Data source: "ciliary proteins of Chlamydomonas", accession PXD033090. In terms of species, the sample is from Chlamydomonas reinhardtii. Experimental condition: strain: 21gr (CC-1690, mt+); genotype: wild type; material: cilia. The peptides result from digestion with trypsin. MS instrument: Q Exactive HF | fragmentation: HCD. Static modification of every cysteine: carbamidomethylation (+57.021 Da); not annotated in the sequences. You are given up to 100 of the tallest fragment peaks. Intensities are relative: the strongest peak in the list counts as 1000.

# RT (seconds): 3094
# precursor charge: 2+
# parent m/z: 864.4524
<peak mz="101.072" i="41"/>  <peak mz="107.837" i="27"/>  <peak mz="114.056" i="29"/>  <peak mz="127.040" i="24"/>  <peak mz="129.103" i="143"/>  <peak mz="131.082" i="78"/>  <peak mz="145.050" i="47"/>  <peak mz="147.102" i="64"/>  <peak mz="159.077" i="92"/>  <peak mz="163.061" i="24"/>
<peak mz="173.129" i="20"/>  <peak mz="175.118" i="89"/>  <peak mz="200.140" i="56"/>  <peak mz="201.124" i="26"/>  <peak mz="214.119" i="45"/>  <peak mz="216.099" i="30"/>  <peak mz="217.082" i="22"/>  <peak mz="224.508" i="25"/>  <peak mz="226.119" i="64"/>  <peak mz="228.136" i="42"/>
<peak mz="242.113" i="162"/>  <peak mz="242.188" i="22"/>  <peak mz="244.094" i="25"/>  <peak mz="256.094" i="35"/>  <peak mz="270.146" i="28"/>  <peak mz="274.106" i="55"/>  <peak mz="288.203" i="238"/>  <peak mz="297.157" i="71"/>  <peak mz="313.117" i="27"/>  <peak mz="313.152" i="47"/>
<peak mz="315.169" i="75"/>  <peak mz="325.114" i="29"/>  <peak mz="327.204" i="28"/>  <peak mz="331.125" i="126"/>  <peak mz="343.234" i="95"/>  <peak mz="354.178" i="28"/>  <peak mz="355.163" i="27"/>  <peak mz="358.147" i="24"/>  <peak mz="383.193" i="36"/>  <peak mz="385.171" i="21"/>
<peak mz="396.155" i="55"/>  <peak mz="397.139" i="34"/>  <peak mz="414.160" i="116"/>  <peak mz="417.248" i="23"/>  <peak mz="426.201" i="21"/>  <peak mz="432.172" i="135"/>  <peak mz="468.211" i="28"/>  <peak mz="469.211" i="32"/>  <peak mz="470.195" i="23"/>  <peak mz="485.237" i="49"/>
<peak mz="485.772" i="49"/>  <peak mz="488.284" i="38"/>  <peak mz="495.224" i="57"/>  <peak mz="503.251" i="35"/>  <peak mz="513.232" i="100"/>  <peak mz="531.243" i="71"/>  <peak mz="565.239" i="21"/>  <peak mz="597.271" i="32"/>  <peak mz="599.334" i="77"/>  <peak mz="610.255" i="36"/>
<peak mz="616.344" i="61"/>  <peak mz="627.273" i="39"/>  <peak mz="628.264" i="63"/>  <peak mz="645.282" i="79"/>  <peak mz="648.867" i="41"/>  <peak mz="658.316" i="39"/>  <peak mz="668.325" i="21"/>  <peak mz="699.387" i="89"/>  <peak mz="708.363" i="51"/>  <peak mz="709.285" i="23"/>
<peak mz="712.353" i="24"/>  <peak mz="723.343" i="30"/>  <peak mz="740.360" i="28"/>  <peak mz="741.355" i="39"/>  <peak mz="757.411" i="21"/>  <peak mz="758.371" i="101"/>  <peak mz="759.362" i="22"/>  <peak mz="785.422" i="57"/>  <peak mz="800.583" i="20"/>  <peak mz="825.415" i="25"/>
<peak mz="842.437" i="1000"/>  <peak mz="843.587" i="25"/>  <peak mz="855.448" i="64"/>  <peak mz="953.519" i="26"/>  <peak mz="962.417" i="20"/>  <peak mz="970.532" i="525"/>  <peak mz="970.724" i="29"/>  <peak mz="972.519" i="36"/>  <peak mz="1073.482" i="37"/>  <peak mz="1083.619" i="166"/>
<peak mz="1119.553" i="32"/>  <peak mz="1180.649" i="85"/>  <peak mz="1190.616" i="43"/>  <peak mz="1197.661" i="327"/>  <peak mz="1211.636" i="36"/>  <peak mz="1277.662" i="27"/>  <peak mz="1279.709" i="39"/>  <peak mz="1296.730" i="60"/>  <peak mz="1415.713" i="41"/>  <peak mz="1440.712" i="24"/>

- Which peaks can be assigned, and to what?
  y1 at 175.118 | y2 at 288.203 | y3 at 417.248 | y4 at 488.284 | y5 at 616.344 | y7 at 842.437 | y8 at 970.532 | y8++ at 485.772 | y9 at 1083.619 | y10 at 1197.661 | y10++ at 599.334 | y11 at 1296.730 | y11++ at 648.867 | y12++ at 699.387 | y14++ at 785.422 | b2 at 159.077 | b3 at 216.099 | b4 at 331.125 | b5 at 432.172 | b6 at 531.243 | b7 at 645.282 | b8 at 758.371 | b14 at 1440.712 | y7-NH3 at 825.415 | y8-NH3 at 953.519 | y10-NH3 at 1180.649 | y11-NH3 at 1279.709 | b4-H2O at 313.117 | b5-H2O at 414.160 | b6-H2O at 513.232 | b7-H2O at 627.273 | b7-NH3 at 628.264 | b8-H2O at 740.360 | a2 at 131.082 | p-H2O++ at 855.448 | int TV-CO at 173.129 | int NI-CO at 200.140 | int TV at 201.124 | int VN at 214.119 | int DT at 217.082 | int NI at 228.136 | int IK at 242.188 | int AGD at 244.094 | int GDT-H2O at 256.094 | int GDT at 274.106 | int TVN-H2O at 297.157 | int TVN at 315.169 | int VNI at 327.204 | int PEQ at 355.163 | int PEQA at 426.201 | int PEQAEL at 668.325 | immonium Q at 101.072

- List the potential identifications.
  SAGDTVNIKPEQAELR
ID confidence: 99%
Not ruled out: none in contention

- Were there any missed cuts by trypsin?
  Missed cleavages: none.

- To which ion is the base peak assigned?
  You are looking at y7 at m/z 842.437, which corresponds to the last 7 residues (PEQAELR), charge 1+.

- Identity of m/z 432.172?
  It is b5 at m/z 432.172: the first 5 residues (SAGDT), charge 1+.

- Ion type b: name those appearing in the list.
  b2, b3, b4, b5, b6, b7, b8 and b14.